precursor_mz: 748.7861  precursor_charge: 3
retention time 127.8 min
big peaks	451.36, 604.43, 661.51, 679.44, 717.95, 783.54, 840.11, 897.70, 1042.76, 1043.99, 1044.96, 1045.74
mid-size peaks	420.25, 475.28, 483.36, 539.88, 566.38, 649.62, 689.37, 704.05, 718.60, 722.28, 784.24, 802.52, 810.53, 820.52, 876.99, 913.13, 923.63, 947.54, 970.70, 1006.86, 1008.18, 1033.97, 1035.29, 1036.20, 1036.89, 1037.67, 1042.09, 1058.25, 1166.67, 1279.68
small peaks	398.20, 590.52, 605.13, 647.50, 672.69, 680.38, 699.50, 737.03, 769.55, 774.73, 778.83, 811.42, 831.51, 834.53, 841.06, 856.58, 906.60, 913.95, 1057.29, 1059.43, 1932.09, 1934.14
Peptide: [+304.2071]-DLK[+304.2071]LENLMLDK[+304.2071]
P(correct): 0.60
Not ruled out: [+304.2071]-DIK[+304.2071]LENLMLDK[+304.2071], probability 0.35
The I/L forms fit the peaks equally well.
Precursor neutral mass: 2243.336 Da
Identified fragments for the first candidate: y1 451.36 | y2 566.38 | y3 679.44 | y4 810.53 | y5 923.63 | y6 1037.67 | y7 1166.67 | y8 1279.68 | y9++ 856.58 | y10++ 913.13 | b1 420.25 | b3++ 483.36 | b4++ 539.88 | b5++ 604.43 | b6++ 661.51 | b7++ 717.95 | b8++ 783.54 | b9++ 840.11 | b10++ 897.70 | y5-NH3 906.60 | y3 iso1 680.38 | y4 iso1 811.42

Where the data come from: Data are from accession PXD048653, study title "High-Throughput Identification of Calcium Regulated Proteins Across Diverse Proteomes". Organism: Homo sapiens. Protease used: trypsin. The measurements used Orbitrap Eclipse as the mass spectrometer and CID for fragmentation. MS2 resolution: low (0.5 m/z tolerance).